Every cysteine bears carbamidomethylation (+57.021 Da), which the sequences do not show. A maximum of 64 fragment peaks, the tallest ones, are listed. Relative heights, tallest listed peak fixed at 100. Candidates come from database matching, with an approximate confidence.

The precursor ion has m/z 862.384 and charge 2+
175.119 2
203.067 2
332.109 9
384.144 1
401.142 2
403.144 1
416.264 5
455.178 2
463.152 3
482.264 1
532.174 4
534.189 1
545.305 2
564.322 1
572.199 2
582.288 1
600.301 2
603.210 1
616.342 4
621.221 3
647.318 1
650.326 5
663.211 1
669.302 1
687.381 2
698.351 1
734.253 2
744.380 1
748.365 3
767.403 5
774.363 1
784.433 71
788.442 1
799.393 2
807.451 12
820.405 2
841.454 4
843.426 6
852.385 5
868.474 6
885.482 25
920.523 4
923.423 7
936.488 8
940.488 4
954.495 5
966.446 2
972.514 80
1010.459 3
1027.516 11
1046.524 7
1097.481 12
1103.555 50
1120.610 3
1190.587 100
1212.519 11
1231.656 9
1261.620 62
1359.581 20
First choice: SDEMASMSTPAAELQR (99%)
Elemental formula: C68H114N20O28S2 | Monoisotopic mass: 1722.7553 Da | Bonds covered: 13 of 15 | Source protein: Serine protease inhibitor, putative (BN1205_005670, B6KGP8) | Organism: Toxoplasma gondii | Order not shown by the fragments: S1-D2, L14-Q15
Explained peaks: 175.119 [y1], 203.067 [b2], 332.109 [b3], 416.264 [y3], 463.152 [b4], 482.264 [int(PAAEL)], 534.189 [b5], 545.305 [y4], 603.210 [b6-H2O], 616.342 [y5], 621.221 [b6], 687.381 [y6], 734.253 [b7-H2O], 767.403 [y7-NH3], 784.433 [y7], 885.482 [y8], 954.495 [y9-H2O], 972.514 [y9], 1103.555 [y10], 1190.587 [y11], 1261.620 [y12]

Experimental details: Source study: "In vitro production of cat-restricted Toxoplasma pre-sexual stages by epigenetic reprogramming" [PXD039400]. The study's record names Homo sapiens and Toxoplasma gondii RH. The digestion used trypsin. The spectra were recorded on Q Exactive HF.